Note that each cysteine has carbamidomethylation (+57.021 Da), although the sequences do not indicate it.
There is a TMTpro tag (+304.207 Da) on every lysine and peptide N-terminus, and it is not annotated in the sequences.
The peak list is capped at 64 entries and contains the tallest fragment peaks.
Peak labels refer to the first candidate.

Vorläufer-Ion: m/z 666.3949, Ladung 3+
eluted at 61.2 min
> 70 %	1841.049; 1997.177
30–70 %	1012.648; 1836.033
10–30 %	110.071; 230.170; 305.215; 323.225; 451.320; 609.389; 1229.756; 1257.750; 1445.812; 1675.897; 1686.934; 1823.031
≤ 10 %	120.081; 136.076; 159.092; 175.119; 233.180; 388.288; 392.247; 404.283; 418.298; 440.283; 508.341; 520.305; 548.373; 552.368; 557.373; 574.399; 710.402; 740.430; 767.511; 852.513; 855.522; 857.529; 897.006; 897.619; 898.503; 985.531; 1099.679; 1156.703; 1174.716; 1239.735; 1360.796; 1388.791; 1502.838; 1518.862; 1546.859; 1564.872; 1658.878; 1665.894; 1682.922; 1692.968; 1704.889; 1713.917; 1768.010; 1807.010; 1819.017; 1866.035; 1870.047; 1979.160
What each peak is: 451.320 (y1+); 552.368 (y2+); 609.389 (y3+); 740.430 (y4+); 898.503 (y6+); 985.531 (y7+); 418.298 (b1+); 574.399 (b2+); 897.619 (b5+); 1012.648 (b6+); 1099.679 (b7+); 1156.703 (b8+); 1257.750 (b9+); 1388.791 (b10+); 1445.812 (b11+); 1546.859 (b12+); 557.373 (b2-NH3+); 767.511 (b4-NH3+); 1239.735 (b9-H2O+); 1229.756 (a9+); 1360.796 (a10+); 1518.862 (a12+); 1997.177 (prec+); 305.215 (whole tag)
Top hit: LRPLLDSGTMGTK
Match confidence: confident, 99%
Elemental formula: C75[13C]14H155N19[15N]4O25S
Theoretical neutral mass: 1996.1636 Da
Matched intensity: 43%
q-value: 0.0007
Species: Rattus norvegicus
Neutral mass: 1996.163 Da
Cleavage: one end was not made by the enzyme
Residues whose order the peaks leave open: P3-L5

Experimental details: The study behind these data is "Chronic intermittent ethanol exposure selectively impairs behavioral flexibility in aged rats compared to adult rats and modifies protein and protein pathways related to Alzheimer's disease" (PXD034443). The sample was sourced from Rattus norvegicus. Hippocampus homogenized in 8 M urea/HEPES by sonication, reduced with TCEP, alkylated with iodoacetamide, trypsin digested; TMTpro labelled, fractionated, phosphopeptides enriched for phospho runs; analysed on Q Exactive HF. For digestion, trypsin was used. Acquired on Q Exactive HF.